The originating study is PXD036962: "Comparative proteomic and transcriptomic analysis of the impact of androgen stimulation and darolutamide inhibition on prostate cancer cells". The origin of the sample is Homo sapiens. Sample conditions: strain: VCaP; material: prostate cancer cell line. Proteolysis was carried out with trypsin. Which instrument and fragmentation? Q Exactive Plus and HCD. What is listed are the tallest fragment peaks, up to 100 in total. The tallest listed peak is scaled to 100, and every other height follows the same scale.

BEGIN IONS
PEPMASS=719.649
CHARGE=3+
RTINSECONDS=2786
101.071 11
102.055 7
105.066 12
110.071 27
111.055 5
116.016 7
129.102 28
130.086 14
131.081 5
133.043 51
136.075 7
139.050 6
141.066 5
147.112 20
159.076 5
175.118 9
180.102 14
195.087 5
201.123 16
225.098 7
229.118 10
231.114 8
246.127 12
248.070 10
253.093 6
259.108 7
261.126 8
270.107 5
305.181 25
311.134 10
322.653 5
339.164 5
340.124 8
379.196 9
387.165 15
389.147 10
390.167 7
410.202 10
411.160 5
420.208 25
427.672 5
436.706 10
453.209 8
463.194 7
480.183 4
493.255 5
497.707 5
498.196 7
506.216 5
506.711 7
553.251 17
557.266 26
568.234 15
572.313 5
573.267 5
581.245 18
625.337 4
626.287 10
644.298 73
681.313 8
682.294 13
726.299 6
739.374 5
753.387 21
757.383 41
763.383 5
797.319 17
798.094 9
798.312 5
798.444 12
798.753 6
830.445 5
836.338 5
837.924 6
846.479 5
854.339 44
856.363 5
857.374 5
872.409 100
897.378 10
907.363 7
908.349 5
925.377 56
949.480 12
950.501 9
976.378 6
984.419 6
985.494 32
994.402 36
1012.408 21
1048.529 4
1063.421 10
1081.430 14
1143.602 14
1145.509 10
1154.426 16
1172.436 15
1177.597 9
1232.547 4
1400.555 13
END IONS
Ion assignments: y1+ +K at 147.11, y3+ +GT at 305.18, y4+ +D at 420.21, y5+ +H at 557.27, y6+ +S at 644.30, y6++ at 322.65, y7+ +I at 757.38, y7++ at 379.20, y8+ +D at 872.41, y8++ at 436.71, y9+ +I at 985.49, y9++ at 493.26, y10+ +C(cam) at 1145.51, y10++ at 573.27, y11+ +S at 1232.55, y16++ at 857.37, b2+ +(pyro)-QF at 259.11, b3+ +Q at 387.17, b5+ +GH at 581.25, b6+ +T at 682.29, b7+ +D at 797.32, b8+ +G at 854.34, b8++ at 427.67, b9+ +A at 925.38, b9++ at 463.19, b10+ +S at 1012.41, b10++ at 506.71, b11+ +C(cam) at 1172.44, b13+ +ID at 1400.56, y1-H2O+ at 129.10, y1-NH3+ at 130.09, y6-H2O+ at 626.29, y7-H2O+ at 739.37, b8-H2O+ at 836.34, b9-H2O+ at 907.36, b9-NH3+ at 908.35, b10-H2O+ at 994.40, b10-H2O++ at 497.71, b10-NH3++ at 498.20, b11-H2O+ at 1154.43, a2+ at 231.11, a5+ at 553.25, a9+ at 897.38, a10+ at 984.42, internal-AS-CO at 131.08, internal-AS-H2O at 141.07, internal-AS at 159.08, internal-GH at 195.09, internal-IS at 201.12, internal-SH at 225.10, internal-ID at 229.12, internal-SC(cam) at 248.07, internal-HD at 253.09, internal-SHD at 340.12, internal-C(cam)ID at 389.15, internal-GHTD at 411.16, internal-DISH at 453.21, imm Q at 101.07, imm H at 110.07, imm C(cam) at 133.04
Candidates, best first:
1) (pyro)-QFQGHTDGASC(cam)IDISHDGTK, 99%
Elemental formula: C89H133N27O34S | Cleavages seen: 17 of 19 | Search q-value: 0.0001 | Precursor neutral mass: 2155.925 Da